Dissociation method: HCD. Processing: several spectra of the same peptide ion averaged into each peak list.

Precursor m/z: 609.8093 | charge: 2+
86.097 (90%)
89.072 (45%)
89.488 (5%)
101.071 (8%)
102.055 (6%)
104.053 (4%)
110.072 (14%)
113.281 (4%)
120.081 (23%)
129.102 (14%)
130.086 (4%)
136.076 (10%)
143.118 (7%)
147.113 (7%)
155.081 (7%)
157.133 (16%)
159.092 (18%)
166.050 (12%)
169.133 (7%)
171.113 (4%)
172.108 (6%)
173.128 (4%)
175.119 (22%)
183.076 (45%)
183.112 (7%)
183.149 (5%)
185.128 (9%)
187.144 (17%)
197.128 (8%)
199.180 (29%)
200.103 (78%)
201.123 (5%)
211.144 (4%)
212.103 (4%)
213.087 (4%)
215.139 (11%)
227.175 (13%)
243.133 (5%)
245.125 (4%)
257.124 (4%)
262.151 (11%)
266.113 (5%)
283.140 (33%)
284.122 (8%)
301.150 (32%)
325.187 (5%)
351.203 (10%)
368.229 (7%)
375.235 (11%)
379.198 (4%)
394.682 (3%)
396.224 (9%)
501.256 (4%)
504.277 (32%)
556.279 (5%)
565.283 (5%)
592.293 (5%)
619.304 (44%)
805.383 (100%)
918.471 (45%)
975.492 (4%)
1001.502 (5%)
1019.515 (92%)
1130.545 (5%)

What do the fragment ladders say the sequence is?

Given a precursor m/z of 609.8093 and a charge of 2+, the neutral mass equals 1217.604 Da.

The y series is read from the C-terminus and starts from water plus a proton (19.018):
y1 175.119: +156.101 = R
y2 262.151: +87.032 = S
y3 375.235: +113.084 = L/I
y4 504.277: +129.042 = E
y5 619.304: +115.027 = D
y6 805.383: +186.079 = W
y7 918.471: +113.088 = L/I
y8 1019.515: +101.044 = T
The gap from the last y ion to the whole peptide (MH+) is 199.10, which corresponds to a gap, perhaps A + Q

b ladder, read from the N-terminal end, beginning with a proton (1.007):
b2 200.103: +199.096 = a gap, perhaps A + Q
b3 301.150: +101.047 = T

The steps fix {199.096}TLWDELSR, where a mass stands for residues that they leave open. L = Leu or Ile.

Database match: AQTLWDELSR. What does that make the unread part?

AQ weighs 199.096, for the gap of 199.096.
Its calculated mass is 1217.604 Da, and the precursor gives 1217.604.

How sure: confident
Annotated peaks: 86.097: imm. L/I; 101.071: imm. Q; 102.055: imm. E; 159.092: imm. W; 172.108: a2; 173.128: int. LS-CO; 175.119: y1; 183.076: b2-NH3; 183.112: int. LS-H2O; 187.144: int. TL-CO; 197.128: int. TL-H2O; 200.103: b2; 201.123: int. LS; 215.139: int. TL; 243.133: int. EL; 245.125: y2-NH3; 262.151: y2; 283.140: b3-H2O; 284.122: b3-NH3; 301.150: b3; 375.235: y3; 394.682: y6-NH3++; 396.224: b4-H2O; 501.256: y8-H2O++; 504.277: y4; 565.283: y9-H2O++; 619.304: y5; 805.383: y6; 918.471: y7; 1001.502: y8-H2O; 1019.515: y8; 1130.545: y9-NH3